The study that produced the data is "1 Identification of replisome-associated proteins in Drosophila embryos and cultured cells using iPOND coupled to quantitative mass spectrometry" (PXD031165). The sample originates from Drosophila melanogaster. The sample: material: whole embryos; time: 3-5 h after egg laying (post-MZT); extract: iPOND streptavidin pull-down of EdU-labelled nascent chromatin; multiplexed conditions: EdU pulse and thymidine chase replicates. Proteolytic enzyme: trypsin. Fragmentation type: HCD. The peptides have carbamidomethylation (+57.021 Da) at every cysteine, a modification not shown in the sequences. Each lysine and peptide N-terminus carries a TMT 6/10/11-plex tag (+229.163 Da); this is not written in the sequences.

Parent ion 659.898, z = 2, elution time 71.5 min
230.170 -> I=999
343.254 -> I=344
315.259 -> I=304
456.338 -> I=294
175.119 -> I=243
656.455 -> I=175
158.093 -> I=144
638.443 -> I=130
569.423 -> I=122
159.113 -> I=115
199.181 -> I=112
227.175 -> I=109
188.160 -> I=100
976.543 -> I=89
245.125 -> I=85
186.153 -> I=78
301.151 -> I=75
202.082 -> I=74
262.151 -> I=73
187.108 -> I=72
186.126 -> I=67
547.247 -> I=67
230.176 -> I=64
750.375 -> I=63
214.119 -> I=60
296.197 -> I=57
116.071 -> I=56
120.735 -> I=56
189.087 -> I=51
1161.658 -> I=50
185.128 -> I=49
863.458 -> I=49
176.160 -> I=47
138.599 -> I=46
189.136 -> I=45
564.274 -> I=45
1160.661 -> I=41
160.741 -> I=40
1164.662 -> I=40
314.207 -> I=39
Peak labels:
158.093  y1-NH3+
159.113  int SV-CO
175.119  y1+
186.126  int VN-CO
187.108  int SV
189.087  int ST
199.181  int II-CO
202.082  int NS
214.119  int VN
227.175  int II
230.170  tag ion
245.125  y2-NH3+
262.151  y2+
296.197  int IIS-H2O
301.151  int SVN
314.207  int IIS
315.259  a1+
343.254  b1+
456.338  b2+
547.247  y5-NH3+
564.274  y5+
569.423  b3+
638.443  b4-H2O+
656.455  b4+
750.375  y7+
863.458  y8+
976.543  y9+
Proposed peptides:
* IIISVNSTSR - confident
Modified residues: only the fixed ones; Monoisotopic mass: 1317.7819 Da; Bond coverage: 7 of 9; From protein: Replication factor C subunit 3 (RfC38, Q7KLW6); Residues: 200-209; Taxon: Drosophila melanogaster; Precursor neutral mass: 1317.781 Da; Stretches of unproven order: N6-T8